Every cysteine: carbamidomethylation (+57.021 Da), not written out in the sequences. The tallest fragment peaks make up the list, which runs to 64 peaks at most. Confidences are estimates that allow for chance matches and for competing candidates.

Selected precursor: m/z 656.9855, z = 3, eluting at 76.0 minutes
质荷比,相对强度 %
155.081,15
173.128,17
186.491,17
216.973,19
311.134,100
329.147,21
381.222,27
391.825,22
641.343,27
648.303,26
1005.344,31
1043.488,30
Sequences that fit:
* EAQVQQLESSGGNPYPHK | toss-up
Precursor neutral mass: 1967.935 Da
Peak identities:
b3-H2O: 311.13
b3: 329.15
y3: 381.22
y5: 641.34
y10: 1043.49

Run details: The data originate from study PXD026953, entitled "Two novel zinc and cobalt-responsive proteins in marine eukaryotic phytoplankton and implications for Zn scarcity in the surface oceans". Sample conditions: organism: Thalassiosira pseudonana; strain: CCMP1335; material: whole cells; treatment: zinc added (no cobalt); time: log phase; medium: EDTA-buffered trace metal seawater medium. The protease used was trypsin. Measured on Q Exactive.